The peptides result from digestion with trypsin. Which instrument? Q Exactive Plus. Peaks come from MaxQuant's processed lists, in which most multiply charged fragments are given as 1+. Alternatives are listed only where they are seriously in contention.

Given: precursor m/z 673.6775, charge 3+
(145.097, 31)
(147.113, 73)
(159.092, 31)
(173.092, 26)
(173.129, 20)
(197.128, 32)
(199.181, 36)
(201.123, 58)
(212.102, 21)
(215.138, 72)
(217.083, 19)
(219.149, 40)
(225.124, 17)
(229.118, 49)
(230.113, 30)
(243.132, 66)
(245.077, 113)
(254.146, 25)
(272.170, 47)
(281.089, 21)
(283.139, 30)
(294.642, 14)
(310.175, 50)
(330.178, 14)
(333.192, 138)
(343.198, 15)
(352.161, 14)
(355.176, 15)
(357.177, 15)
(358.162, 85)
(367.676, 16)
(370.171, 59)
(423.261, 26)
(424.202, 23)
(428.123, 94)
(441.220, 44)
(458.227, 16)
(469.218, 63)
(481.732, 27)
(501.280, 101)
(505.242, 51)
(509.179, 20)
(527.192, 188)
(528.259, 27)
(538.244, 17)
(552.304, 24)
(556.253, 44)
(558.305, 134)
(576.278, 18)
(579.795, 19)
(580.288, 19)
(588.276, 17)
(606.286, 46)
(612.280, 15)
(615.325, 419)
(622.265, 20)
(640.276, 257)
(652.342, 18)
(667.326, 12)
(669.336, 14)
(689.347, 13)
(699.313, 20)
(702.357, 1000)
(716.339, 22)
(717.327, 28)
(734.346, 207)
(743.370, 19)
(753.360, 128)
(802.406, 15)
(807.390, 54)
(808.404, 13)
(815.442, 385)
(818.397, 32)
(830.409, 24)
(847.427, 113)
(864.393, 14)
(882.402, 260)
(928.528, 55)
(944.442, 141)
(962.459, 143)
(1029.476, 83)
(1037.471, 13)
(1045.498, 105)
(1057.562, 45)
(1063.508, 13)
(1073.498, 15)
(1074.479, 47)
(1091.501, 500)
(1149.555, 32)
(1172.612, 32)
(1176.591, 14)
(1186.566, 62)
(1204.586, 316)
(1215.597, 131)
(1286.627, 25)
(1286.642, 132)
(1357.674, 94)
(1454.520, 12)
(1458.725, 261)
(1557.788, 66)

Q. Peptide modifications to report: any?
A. No reportable modification.

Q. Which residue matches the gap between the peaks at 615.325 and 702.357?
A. They sit 87.032 apart, and that matches serine (S) (residue mass 87.032).

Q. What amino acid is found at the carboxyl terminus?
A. The residue is lysine (K).

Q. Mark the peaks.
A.
- y1, 147.113
- y2, 333.192
- y4, 501.280
- y5, 558.305
- y6, 615.325
- y7, 702.357
- y8, 815.442
- y9, 928.528
- y10, 1057.562
- b4, 505.242
- b5, 606.286
- b6, 734.346
- b6(2+), 367.676
- b7, 847.427
- b8, 962.459
- b8(2+), 481.732
- b9, 1091.501
- b10, 1204.586
- b15(2+), 808.404
- b5-18, 588.276
- b5-18(2+), 294.642
- b6-18, 716.339
- b6-17, 717.327
- b7-17, 830.409
- b8-18, 944.442
- b9-18, 1073.498
- b9-17, 1074.479
- b10-18, 1186.566
- a3, 330.178
- a9, 1063.508
- a10, 1176.591
- int IS-28, 173.129
- int IS, 201.123
- int GGP, 212.102
- int EL-28, 215.138
- int DE-28, 217.083
- int EL-18, 225.124
- int ID, 229.118
- int TQ, 230.113
- int EL, 243.132
- int DE, 245.077
- int GGPA, 283.139
- int TQI, 343.198
- int PAW, 355.176
- int QID, 357.177
- int IDE, 358.162
- int TQID, 458.227
- Imm-W, 159.092

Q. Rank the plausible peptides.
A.
1) KNDFTQIDELISGGPAWK	0.99